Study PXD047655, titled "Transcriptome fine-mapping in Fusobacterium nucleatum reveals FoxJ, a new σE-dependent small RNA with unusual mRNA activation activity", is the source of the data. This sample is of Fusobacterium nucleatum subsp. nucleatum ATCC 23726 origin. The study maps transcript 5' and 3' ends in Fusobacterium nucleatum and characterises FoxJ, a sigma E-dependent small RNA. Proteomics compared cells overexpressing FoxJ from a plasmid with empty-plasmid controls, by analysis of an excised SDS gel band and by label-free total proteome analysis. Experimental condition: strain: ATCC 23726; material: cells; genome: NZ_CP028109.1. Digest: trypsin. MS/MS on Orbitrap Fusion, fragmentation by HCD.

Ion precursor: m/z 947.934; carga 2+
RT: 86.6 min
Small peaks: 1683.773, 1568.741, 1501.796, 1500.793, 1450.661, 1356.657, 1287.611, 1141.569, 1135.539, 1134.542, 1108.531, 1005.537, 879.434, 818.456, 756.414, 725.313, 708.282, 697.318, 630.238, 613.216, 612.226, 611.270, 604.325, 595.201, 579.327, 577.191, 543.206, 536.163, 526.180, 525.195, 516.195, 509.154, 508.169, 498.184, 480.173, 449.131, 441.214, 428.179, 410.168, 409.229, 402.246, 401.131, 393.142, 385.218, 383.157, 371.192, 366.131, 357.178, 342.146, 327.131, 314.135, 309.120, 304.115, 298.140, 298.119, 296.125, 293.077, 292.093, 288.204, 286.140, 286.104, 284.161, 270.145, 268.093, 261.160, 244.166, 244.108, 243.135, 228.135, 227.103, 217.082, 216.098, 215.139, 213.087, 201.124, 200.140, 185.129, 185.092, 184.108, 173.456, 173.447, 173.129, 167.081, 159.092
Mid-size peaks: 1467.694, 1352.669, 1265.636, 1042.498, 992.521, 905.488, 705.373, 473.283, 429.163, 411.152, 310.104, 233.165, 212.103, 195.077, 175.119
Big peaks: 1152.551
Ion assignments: 175.12 (y1 +R), 288.20 (y2 +L), 402.25 (y3 +N), 473.28 (y4 +A), 604.33 (y5 +M), 705.37 (y6 +T), 818.46 (y7 +I), 905.49 (y8 +S), 992.52 (y9 +S), 1152.55 (y10 +C[Carbamidomethyl]), 1265.64 (y11 +I), 1352.67 (y12 +S), 1467.69 (y13 +D), 1568.74 (y14 +T), 1683.77 (y15 +D), 212.10 (b2 +NP), 327.13 (b3 +D), 428.18 (b4 +T), 543.21 (b5 +D), 630.24 (b6 +S), 385.22 (y3-NH3), 1134.54 (y10-H2O), 1450.66 (y13-NH3), 195.08 (b2-NH3), 309.12 (b3-H2O), 310.10 (b3-NH3), 410.17 (b4-H2O), 411.15 (b4-NH3), 525.20 (b5-H2O), 526.18 (b5-NH3), 612.23 (b6-H2O), 613.22 (b6-NH3), 725.31 (b7-H2O), 184.11 (a2), 173.13 (int SI-CO), 185.09 (int PD-CO), 200.14 (int NL-CO), 201.12 (int SI), 213.09 (int PD), 215.14 (int IT), 217.08 (int DT), 228.14 (int NL), 286.10 (int TDS-H2O), 296.13 (int PDT-H2O), 304.12 (int TDS), 314.14 (int PDT), 429.16 (int PDTD), 516.20 (int PDTDS), 1135.54 (y10-H2O isotope)
Peptide: NPDTDSIC[Carbamidomethyl]SSITMANLR
Confidence: near certain, 99%
Mods: carbamidomethylation on C8; Formula: C75H127N23O30S2; Calculated mass: 1893.8561 Da; Intensity explained: 70%; Cleavages seen: 15 of 16; Protein match: inorganic diphosphatase (HMPREF0397_1038, D5RCV3); Location: 17-33; Species: Fusobacterium nucleatum; Order not fixed by the main ion series: N1-P2